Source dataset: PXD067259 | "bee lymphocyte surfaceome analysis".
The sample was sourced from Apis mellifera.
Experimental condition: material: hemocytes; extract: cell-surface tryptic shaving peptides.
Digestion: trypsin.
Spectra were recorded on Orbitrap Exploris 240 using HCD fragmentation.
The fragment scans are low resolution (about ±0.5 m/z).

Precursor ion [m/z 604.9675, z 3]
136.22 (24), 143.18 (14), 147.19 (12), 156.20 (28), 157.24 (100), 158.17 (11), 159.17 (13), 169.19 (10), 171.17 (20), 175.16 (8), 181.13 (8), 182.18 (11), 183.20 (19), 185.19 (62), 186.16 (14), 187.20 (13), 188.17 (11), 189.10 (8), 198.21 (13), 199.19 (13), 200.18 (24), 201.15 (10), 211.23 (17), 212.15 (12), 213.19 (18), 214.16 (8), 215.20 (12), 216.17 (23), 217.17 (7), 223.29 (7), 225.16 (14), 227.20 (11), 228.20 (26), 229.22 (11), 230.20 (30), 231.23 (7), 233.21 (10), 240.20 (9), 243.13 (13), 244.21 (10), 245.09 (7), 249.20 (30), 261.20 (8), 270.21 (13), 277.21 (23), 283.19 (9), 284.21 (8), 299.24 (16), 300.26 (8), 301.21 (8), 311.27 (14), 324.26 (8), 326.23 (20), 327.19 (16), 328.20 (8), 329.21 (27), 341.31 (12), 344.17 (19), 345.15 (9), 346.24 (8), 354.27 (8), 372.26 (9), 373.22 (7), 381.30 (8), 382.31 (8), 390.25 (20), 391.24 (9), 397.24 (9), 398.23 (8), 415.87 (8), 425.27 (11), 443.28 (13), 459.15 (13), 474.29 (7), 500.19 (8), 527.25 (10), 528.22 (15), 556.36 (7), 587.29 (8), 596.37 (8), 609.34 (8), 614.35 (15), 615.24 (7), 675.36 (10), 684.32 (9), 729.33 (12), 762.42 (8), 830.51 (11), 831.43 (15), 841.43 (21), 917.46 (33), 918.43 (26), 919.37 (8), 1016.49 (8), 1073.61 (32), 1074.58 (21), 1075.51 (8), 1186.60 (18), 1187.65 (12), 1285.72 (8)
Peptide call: ALNTQVIGVSTDSHFSH (firm)
Chemical formula: C78H121N23O27; Calculated monoisotopic mass: 1811.8802 Da; Organism: Apis mellifera; Cleavage: one end was not made by the enzyme; Residues whose order the peaks leave open: A1-L2, T4-Q5
Ion assignments: 156.20 y1; 243.13 y2; 390.25 y3; 527.25 y4; 614.35 y5; 729.33 y6; 830.51 y7; 415.87 y7^2; 917.46 y8; 1016.49 y9; 1073.61 y10; 1186.60 y11; 1285.72 y12; 185.19 b2; 299.24 b3; 225.16 y2-H2O; 596.37 y5-H2O; 382.31 b4-H2O; 609.34 b6-H2O; 157.24 a2; 372.26 y3-H2O or a4; 615.24 y5 13C; 1074.58 y10 13C; 1187.65 y11 13C